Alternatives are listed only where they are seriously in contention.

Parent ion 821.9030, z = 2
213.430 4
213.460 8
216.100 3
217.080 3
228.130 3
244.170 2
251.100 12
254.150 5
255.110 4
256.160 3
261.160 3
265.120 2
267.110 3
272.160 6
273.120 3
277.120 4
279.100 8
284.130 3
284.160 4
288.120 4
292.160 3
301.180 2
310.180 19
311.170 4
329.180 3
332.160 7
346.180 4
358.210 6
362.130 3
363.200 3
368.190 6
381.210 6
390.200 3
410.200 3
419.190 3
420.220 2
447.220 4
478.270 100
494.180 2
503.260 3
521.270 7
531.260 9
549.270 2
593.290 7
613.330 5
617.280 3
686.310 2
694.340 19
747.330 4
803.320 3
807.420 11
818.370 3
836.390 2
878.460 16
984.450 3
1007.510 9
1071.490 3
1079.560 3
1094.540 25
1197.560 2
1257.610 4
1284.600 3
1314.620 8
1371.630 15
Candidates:
1) TGLGGYSEALTDPAYK | 99%
PTMs: none
Monoisotopic mass: 1641.7886 Da
Mass error: +1.7 ppm
Cleavages seen: 12 of 15
Precursor neutral mass: 1641.791 Da
Termini: one end was not made by the enzyme
Ion assignments: 310.18 = y2; 381.21 = y3; 478.27 = y4; 593.29 = y5; 694.34 = y6; 807.42 = y7; 878.46 = y8; 1007.51 = y9; 1094.54 = y10; 1257.61 = y11; 1314.62 = y12; 1371.63 = y13; 272.16 = b3; 329.18 = b4; 549.27 = b6; 836.39 = b9; 363.20 = y3-H2O; 254.15 = b3-H2O; 311.17 = b4-H2O; 368.19 = b5-H2O; 531.26 = b6-H2O; 747.33 = b8-H2O; 818.37 = b9-H2O; 244.17 = a3; 521.27 = a6; 217.08 = int(SE); 251.10 = int(YS); 288.12 = int(SEA); 332.16 = int(PAY)

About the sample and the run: Derived from Rattus norvegicus. Peptides were produced with trypsin as the protease. The instrument used was Q Exactive HF-X.